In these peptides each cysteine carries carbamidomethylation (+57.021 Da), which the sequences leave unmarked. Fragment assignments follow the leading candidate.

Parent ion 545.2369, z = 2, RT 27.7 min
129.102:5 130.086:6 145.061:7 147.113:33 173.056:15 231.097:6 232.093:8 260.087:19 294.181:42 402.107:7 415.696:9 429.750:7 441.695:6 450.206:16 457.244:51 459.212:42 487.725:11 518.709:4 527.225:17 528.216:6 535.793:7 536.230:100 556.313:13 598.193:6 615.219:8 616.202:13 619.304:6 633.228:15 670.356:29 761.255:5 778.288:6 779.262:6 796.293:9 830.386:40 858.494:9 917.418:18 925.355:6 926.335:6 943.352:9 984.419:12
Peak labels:
y1 +K 147.113
y2 +F 294.181
y3 +Y 457.244
y4 +V 556.313
y5 +N 670.356
y6 +C 830.386
y6²⁺ 415.696
y7 +S 917.418
y7²⁺ 459.212
y8²⁺ +G 487.725
b2 +DG 173.056
b3 +S 260.087
b6 +CNV 633.228
b7 +Y 796.293
b8 +F 943.352
y1-H2O 129.102
y1-NH3 130.086
y7-H2O²⁺ 450.206
b4-H2O 402.107
b6-H2O 615.219
b6-NH3 616.202
b7-H2O 778.288
b7-NH3 779.262
b8-H2O 925.355
b8-NH3 926.335
a2 145.061
a3 232.093
precursor-H2O²⁺ 536.230
Peptide call: DGSCNVYFK
Assignment confidence: firm
PTMs: only the fixed ones | Chemical formula: C47H68N12O16S | Calculated monoisotopic mass: 1088.4597 Da | Backbone bonds with an ion: 8 of 8 | Observed mass: 1088.459 Da | Order not shown by the fragments: none

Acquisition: Experimental condition: run type: standard. Peptides were fragmented with HCD. Material: synthetic peptides.